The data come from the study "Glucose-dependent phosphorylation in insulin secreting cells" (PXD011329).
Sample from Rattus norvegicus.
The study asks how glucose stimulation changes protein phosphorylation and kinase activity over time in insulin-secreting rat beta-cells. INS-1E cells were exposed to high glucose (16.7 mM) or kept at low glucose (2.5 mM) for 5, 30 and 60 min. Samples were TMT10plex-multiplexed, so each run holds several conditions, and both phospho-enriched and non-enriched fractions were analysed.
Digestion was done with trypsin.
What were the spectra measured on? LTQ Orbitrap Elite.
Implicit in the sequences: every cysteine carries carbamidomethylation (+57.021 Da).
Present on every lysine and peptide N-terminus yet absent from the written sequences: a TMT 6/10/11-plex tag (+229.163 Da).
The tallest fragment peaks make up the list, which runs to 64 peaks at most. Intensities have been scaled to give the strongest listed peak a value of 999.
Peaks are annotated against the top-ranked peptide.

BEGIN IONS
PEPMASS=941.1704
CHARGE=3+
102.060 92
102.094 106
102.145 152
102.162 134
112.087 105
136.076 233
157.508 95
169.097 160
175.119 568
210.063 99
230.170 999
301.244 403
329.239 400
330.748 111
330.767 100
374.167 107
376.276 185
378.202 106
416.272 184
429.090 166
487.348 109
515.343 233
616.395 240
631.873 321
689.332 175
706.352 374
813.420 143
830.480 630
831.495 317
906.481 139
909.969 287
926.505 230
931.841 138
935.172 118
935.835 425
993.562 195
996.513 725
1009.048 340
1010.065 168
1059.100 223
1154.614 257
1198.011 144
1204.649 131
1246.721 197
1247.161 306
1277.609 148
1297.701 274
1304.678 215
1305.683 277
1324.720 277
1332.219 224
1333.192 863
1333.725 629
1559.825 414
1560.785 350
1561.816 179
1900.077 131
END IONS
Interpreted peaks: 112.09 (immonium R-17), 136.08 (immonium Y), 175.12 (y1), 230.17 (tag ion), 301.24 (a1), 329.24 (b1), 374.17 (y3-17), 416.27 (b2), 487.35 (a3), 515.34 (b3), 616.40 (b4), 631.87 (b9^2), 689.33 (y6-17), 706.35 (y6), 830.48 (b6), 906.48 (y8), 935.17 (precursor-18^3), 993.56 (b7), 996.51 (y18^2), 1009.05 (b17^2)
Hits:
1) VSVTVDYIRPASPATETVPAFSER | 90%
Mass error: +1.2 ppm
Share of listed intensity explained: 44%
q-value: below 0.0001
Protein match: Staphylococcal nuclease domain-containing protein 1 (Snd1, Q66X93)
Protein positions: 414-437
Species: Rattus norvegicus
Order not shown by the fragments: V5-D6, I8-R9, P10-E16, P19-E23